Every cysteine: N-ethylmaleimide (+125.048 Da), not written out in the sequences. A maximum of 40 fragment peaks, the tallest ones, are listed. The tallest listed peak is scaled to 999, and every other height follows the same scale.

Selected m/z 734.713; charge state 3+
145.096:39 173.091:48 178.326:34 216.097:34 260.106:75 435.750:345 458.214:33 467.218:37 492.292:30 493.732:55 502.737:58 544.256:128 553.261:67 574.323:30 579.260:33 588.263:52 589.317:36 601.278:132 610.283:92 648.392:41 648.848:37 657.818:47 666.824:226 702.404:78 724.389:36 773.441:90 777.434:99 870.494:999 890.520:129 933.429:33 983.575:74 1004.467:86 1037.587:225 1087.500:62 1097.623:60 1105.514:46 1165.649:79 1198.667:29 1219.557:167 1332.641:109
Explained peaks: y5 = 589.32, y6 = 702.40, y7 = 773.44, y8 = 870.49, y8(2+) = 435.75, y9 = 983.58, y9(2+) = 492.29, y10 = 1097.62, y11 = 1198.67, b5 = 588.26, b8 = 933.43, b8(2+) = 467.22, b9 = 1004.47, b9(2+) = 502.74, b10 = 1105.51, b10(2+) = 553.26, b11 = 1219.56, b11(2+) = 610.28, b12 = 1332.64, b12(2+) = 666.82, b8-H2O(2+) = 458.21, b9-H2O(2+) = 493.73, b10-H2O = 1087.50, b10-H2O(2+) = 544.26, b11-H2O(2+) = 601.28, b12-H2O(2+) = 657.82, internal-TA-CO = 145.10, internal-TA = 173.09, internal-TN = 216.10
Potential peptides:
1. FGHVM(ox)FPTATNLPALELAEK, 90%
Mods: oxidation on M5
Chemical formula: C101H156N24O29S
Theoretical neutral mass: 2201.1191 Da
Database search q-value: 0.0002

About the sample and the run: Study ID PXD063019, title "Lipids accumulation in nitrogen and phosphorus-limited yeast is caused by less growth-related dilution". The study covers Yarrowia lipolytica and Rhodotorula toruloides. The sample: strain: IFO0880; material: cells; method: label-free data-dependent acquisition, Orbitrap Fusion Lumos. The proteins were cleaved with trypsin. The fragmentation method was HCD.